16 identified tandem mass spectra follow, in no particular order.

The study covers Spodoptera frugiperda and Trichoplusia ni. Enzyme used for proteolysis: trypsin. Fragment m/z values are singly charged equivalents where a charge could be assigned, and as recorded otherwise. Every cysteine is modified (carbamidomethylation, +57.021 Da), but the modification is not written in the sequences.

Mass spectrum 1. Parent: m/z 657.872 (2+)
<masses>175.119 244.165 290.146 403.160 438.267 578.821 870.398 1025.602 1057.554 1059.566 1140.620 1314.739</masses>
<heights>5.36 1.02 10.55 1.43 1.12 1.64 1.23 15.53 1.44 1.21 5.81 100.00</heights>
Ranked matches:
1. VREVVLLTDDR (90%)
Marked peaks:
ion	m/z
y(1)	175.119
y(2)	290.146
b(9)	1025.602
y(9)	1059.566
b(10)	1140.620
precursor	1314.739

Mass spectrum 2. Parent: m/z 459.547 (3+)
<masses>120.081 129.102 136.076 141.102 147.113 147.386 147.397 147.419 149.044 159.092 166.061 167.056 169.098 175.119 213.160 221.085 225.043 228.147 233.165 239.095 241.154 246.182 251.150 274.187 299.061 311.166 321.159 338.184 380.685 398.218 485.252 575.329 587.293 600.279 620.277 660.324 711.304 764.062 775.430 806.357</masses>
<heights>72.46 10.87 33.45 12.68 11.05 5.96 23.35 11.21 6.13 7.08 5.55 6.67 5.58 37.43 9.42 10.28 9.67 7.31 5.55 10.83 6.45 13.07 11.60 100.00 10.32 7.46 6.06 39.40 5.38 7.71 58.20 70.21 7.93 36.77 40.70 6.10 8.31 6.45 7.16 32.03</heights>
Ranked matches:
1. FLHSYEDFYR (99%)
Marked peaks:
ion	m/z
imm F	120.081
imm Y	136.076
y(1)	175.119
a(2)	233.165
y(2)-NH3	321.159
y(2)	338.184
b(3)	398.218
b(4)	485.252
y(4)	600.279
y(5)-H2O	711.304

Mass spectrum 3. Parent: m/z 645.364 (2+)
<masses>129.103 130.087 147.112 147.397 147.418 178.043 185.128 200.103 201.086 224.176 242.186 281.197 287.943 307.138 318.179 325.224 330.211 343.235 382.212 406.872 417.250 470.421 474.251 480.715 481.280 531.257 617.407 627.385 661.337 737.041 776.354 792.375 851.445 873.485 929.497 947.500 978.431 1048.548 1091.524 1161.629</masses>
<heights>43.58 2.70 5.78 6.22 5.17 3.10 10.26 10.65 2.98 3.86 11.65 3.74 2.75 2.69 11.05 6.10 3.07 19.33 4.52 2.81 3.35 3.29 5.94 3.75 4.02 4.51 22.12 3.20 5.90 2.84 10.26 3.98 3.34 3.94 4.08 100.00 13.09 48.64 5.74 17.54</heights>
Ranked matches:
1. KLTPATNFVGNK (99%)
Marked peaks:
ion	m/z
y(1)-H2O	129.103
y(1)-NH3	130.087
y(1)	147.112
b(2)-H2O	224.176
b(2)	242.186
y(3)	318.179
b(3)-H2O	325.224
b(3)	343.235
y(4)	417.250
y(9)++	474.251
int PATNF	531.257
y(6)-NH3	661.337
b(8)	873.485
y(9)-H2O	929.497
y(9)	947.500
y(10)	1048.548
y(11)	1161.629

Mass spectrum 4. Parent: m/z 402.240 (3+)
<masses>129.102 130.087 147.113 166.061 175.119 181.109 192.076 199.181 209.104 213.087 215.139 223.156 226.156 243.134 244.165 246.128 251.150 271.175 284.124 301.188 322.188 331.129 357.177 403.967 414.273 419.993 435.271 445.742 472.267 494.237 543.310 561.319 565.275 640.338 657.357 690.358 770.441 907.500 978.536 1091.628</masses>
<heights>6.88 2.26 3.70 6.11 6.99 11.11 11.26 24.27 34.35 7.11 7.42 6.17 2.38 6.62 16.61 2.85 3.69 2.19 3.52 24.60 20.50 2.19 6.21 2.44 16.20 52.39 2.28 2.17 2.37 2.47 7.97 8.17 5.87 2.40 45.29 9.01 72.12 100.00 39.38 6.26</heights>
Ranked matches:
1. LIAHINELGPK (99%)
Marked peaks:
ion	m/z
y(1)-H2O	129.102
y(1)-NH3	130.087
y(1)	147.113
int AH-CO	181.109
a(2)	199.181
int AH	209.104
int EL-CO	215.139
int HI-CO	223.156
y(2)-H2O	226.156
int EL	243.134
y(2)	244.165
int HI	251.150
y(3)	301.188
int IAH	322.188
int INE	357.177
y(4)	414.273
b(4)	435.271
y(8)-NH3++	445.742
b(9)-H2O++	472.267
int HINE	494.237
y(5)	543.310
y(6)	657.357
y(7)	770.441
y(8)	907.500
y(9)	978.536
y(10)	1091.628

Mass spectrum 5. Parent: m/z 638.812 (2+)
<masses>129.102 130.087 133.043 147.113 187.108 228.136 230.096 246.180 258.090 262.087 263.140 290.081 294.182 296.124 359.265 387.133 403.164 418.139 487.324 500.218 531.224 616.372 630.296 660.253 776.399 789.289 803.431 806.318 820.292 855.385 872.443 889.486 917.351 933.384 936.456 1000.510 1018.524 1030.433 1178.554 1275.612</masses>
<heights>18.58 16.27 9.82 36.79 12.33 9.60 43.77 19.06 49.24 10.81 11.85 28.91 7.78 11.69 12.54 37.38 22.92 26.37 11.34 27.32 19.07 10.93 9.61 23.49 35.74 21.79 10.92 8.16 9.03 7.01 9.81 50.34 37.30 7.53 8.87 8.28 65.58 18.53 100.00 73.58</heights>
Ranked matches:
1. DVMQHMLQFK (90%)
Marked peaks:
ion	m/z
y(1)-H2O	129.102
y(1)-NH3	130.087
y(1)	147.113
a(2)	187.108
y(2)	294.182
precursor-NH3++	630.296
y(6)	803.431
b(7)	855.385

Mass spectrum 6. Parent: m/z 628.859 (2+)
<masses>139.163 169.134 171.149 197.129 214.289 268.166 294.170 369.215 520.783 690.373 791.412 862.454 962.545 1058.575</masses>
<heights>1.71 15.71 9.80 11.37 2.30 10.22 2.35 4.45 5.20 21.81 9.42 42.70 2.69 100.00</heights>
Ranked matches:
1. VVPVATPTHHAK (90%)
Marked peaks:
ion	m/z
int VP-CO	169.134
a(2)	171.149
int VP	197.129
int PVA	268.166
int PVAT	369.215
y(10)-H2O++	520.783
y(6)	690.373
y(7)	791.412
y(8)	862.454
y(10)	1058.575

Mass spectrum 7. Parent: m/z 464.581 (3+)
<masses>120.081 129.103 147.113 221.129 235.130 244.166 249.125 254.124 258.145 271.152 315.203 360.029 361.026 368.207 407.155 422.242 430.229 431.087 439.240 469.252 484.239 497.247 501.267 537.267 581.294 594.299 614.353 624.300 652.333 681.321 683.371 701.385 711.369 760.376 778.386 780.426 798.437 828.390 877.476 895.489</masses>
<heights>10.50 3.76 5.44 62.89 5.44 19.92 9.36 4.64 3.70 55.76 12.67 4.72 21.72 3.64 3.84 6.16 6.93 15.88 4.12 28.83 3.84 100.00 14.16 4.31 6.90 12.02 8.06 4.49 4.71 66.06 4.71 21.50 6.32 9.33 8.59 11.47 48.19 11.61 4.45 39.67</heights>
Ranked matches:
1. RNPEPPSIADAPK (99%)
Marked peaks:
ion	m/z
y(1)-H2O	129.103
y(1)	147.113
y(2)	244.166
b(4)++	249.125
b(2)-NH3	254.124
b(2)	271.152
y(3)	315.203
b(3)	368.207
y(4)	430.229
y(9)-H2O++	439.240
a(4)	469.252
y(5)-NH3	484.239
b(4)	497.247
y(5)	501.267
int PPSIAD	581.294
b(5)	594.299
y(6)	614.353
y(7)-H2O	683.371
y(7)	701.385
b(7)-H2O	760.376
b(7)	778.386
y(8)-H2O	780.426
y(8)	798.437
y(9)-H2O	877.476
y(9)	895.489

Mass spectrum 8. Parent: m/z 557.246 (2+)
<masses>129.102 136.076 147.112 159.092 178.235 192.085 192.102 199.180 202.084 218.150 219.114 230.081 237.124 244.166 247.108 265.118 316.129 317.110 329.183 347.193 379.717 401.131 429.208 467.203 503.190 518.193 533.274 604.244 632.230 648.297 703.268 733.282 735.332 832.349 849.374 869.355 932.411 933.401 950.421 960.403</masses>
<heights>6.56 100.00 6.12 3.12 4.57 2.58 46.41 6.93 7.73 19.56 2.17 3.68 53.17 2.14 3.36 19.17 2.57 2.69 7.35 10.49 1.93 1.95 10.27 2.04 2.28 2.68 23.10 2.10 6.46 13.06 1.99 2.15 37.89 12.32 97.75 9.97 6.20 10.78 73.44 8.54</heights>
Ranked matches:
1. YTNSDWEAK (99%)
Marked peaks:
ion	m/z
y(1)-H2O	129.102
imm Y	136.076
y(1)	147.112
imm W	159.092
int NS	202.084
y(2)	218.150
a(2)	237.124
b(2)-H2O	247.108
b(2)	265.118
int WE	316.129
int NSD	317.110
y(3)-H2O	329.183
y(3)	347.193
y(8)-NH3++	467.203
int NSDW	503.190
y(4)	533.274
y(5)	648.297
y(6)	735.332
y(7)-NH3	832.349
y(7)	849.374
y(8)-H2O	932.411
y(8)-NH3	933.401
y(8)	950.421

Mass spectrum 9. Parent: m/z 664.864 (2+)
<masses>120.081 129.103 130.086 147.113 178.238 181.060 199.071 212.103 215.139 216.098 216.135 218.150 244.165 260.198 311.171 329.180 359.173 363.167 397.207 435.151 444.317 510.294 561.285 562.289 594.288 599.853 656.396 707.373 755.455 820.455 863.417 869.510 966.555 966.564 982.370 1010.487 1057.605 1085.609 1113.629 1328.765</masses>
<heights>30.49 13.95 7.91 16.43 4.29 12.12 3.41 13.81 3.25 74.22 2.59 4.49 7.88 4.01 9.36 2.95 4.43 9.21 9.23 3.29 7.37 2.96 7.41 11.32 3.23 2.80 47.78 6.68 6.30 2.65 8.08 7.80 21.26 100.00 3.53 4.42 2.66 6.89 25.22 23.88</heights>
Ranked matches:
1. SQFPNVPDALIK (99%)
Marked peaks:
ion	m/z
imm F	120.081
y(1)-H2O	129.103
y(1)-NH3	130.086
y(1)	147.113
b(2)-NH3	199.071
int PN	212.103
b(2)	216.098
y(2)	260.198
int PNV	311.171
int FPN	359.173
b(3)	363.167
int PDAL	397.207
y(4)	444.317
int PDALI	510.294
int PNVPDA	594.288
y(6)	656.396
y(8)	869.510
y(9)	966.564
y(10)	1113.629

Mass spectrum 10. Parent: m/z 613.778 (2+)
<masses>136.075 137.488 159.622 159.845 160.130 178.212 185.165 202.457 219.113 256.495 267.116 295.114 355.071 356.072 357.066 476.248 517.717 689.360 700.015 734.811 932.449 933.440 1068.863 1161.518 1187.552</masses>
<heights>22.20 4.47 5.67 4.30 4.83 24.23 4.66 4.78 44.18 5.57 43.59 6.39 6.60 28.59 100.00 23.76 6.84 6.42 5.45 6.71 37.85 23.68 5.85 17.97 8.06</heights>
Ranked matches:
1. YMNENVTNNK (90%)
Marked peaks:
ion	m/z
imm Y	136.075
a(2)	267.116
b(2)	295.114
y(4)	476.248
y(6)	689.360
y(8)	932.449

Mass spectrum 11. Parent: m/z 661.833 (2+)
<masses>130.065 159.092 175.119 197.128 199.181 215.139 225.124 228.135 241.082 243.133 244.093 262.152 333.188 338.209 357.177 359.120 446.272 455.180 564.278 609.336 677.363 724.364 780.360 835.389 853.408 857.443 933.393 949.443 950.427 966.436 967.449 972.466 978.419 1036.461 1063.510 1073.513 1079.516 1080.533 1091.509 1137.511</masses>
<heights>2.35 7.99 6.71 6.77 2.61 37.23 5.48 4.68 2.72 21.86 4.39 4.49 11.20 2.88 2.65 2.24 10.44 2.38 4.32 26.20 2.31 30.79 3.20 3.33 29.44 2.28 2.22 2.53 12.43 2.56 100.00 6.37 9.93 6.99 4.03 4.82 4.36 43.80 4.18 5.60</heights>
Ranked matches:
1. ELINEDYLASR (99%)
Marked peaks:
ion	m/z
y(1)	175.119
a(2)	215.139
b(2)-H2O	225.124
int IN	228.135
b(2)	243.133
int NE	244.093
y(2)	262.152
y(3)	333.188
b(3)-H2O	338.209
int INE	357.177
int NED	359.120
y(4)	446.272
y(5)	609.336
y(6)	724.364
y(7)-H2O	835.389
y(7)	853.408
y(8)-H2O	949.443
y(8)-NH3	950.427
y(8)	967.449
b(8)-H2O	972.466
y(9)-NH3	1063.510
y(9)	1080.533

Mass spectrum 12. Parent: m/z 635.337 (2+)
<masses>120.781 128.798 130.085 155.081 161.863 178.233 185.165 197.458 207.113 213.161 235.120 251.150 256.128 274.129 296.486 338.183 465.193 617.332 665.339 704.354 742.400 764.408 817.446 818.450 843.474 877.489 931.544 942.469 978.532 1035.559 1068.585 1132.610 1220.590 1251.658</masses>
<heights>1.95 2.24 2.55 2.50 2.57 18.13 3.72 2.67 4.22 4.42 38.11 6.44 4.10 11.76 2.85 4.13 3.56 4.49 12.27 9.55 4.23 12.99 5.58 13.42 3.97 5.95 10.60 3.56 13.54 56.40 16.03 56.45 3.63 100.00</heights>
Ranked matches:
1. HPGTIVYNVNR (99%)
Marked peaks:
ion	m/z
int PG	155.081
int IV-CO	185.165
int IV	213.161
b(2)	235.120
int PGT	256.128
b(3)-H2O	274.129
y(5)	665.339
y(6)	764.408
y(7)	877.489
y(8)	978.532
y(9)	1035.559
y(10)	1132.610

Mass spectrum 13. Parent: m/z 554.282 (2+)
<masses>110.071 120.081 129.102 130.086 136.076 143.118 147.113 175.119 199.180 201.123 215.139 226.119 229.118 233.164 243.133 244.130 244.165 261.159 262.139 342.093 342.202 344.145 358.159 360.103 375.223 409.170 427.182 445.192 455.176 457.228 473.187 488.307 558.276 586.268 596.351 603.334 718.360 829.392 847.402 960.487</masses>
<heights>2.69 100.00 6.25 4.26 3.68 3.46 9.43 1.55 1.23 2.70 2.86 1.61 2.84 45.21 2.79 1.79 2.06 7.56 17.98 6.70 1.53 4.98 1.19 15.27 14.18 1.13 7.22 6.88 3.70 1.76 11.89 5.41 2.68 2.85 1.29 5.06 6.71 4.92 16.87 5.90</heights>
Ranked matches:
1. FLEDDIIDK (99%)
Marked peaks:
ion	m/z
imm F	120.081
y(1)-H2O	129.102
y(1)-NH3	130.086
y(1)	147.113
int DI-CO	201.123
int LE-CO	215.139
int DI	229.118
a(2)	233.164
int LE	243.133
y(2)-H2O	244.130
b(2)	261.159
y(2)	262.139
int EDD-H2O	342.093
int DII	342.202
int DDI	344.145
int LED	358.159
int EDD	360.103
y(3)	375.223
int DDII	457.228
int LEDD	473.187
y(4)	488.307
y(5)	603.334
y(6)	718.360
y(7)-H2O	829.392
y(7)	847.402
y(8)	960.487

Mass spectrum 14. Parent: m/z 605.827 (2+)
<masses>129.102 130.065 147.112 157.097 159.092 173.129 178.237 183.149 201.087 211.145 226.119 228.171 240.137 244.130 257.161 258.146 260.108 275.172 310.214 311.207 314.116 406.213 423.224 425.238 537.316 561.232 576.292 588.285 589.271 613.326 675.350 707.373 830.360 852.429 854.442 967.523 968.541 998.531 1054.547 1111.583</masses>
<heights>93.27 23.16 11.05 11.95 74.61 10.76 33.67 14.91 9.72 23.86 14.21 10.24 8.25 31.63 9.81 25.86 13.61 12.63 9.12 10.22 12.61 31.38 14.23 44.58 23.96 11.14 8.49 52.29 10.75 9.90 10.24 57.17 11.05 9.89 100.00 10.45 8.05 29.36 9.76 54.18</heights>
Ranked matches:
1. VGSLFGNIFEK (99%)
Marked peaks:
ion	m/z
a(2)	129.102
y(1)	147.112
b(2)	157.097
b(3)-H2O	226.119
b(3)	244.130
y(2)-H2O	258.146
y(3)	423.224
b(7)	675.350
y(6)	707.373
y(7)	854.442
y(8)	967.523
y(9)	1054.547
y(10)	1111.583

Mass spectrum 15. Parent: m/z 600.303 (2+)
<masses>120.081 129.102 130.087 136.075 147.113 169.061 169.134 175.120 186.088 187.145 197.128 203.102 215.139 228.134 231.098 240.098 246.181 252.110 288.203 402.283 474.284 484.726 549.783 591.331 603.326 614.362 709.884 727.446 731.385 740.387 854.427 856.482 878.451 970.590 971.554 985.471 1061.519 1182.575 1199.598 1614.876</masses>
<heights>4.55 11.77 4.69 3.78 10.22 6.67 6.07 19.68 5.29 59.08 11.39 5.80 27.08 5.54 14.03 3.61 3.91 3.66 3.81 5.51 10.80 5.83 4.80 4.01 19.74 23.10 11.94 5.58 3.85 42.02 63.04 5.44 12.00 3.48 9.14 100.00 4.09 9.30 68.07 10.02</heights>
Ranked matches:
1. TLMNHEWIR (99%)
Marked peaks:
ion	m/z
y(1)	175.120
a(2)	187.145
b(2)-H2O	197.128
b(2)	215.139
int NH	252.110
y(2)	288.203
y(3)	474.284
y(7)-NH3++	484.726
y(8)++	549.783
y(4)	603.326
y(5)	740.387
y(6)	854.427
y(7)	985.471
precursor	1199.598

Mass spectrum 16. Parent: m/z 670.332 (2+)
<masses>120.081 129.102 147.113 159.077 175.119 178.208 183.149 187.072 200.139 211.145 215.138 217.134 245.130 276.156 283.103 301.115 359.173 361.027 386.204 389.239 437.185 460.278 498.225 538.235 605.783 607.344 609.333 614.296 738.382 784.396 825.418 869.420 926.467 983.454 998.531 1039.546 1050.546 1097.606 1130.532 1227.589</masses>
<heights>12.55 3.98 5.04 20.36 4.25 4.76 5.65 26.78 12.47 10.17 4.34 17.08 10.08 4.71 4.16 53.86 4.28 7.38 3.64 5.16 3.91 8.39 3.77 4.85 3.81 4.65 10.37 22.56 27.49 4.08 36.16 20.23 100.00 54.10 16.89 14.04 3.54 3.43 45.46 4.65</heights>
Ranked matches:
1. DANITSMFAIEK (99%)
Marked peaks:
ion	m/z
imm F	120.081
y(1)-H2O	129.102
y(1)	147.113
a(2)	159.077
b(2)	187.072
int IT	215.138
y(2)	276.156
b(3)-H2O	283.103
b(3)	301.115
y(3)	389.239
int SMFA	437.185
y(4)	460.278
b(5)-NH3	498.225
y(5)	607.344
y(6)	738.382
y(7)	825.418
y(8)	926.467
y(9)	1039.546